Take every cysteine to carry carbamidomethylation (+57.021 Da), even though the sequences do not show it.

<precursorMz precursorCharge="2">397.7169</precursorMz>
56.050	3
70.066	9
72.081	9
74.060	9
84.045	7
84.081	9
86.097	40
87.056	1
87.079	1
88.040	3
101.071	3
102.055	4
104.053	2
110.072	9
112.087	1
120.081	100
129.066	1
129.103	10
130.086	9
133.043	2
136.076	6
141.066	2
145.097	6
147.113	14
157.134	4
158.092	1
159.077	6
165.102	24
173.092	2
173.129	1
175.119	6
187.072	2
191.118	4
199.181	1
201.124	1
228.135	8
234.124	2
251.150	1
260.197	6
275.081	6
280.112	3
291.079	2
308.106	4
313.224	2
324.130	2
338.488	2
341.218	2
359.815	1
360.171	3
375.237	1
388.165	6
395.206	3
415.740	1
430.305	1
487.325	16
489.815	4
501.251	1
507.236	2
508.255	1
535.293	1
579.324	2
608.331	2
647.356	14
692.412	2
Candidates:
1. FCGGLIK 0.98
Backbone bonds with an ion: 5 of 6
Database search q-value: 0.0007
Protein's organism: Mus musculus
Precursor neutral mass: 793.419 Da
Order taken from the database: G4-L5
Peak labels:
ion	m/z
y(1)	147.113
y(2)	260.197
y(4)	430.305
y(5)	487.325
y(6)	647.356
b(2)	308.106
y(1)-H2O	129.103
y(1)-NH3	130.086
a(2)	280.112
int GGL	228.135
int CGG	275.081
int GGLI	341.218
int CGGL	388.165
Imm-K-NH3	84.081
Imm-L/I	86.097
Imm-F	120.081
Imm-C(cam)	133.043

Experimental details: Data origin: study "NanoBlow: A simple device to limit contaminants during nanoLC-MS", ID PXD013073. Derived from Mus musculus. Sample conditions: material: brain tryptic digest; dose: 100 ng peptide injected. Protease: trypsin. Instrument used: Q Exactive. Fragmentation used: HCD.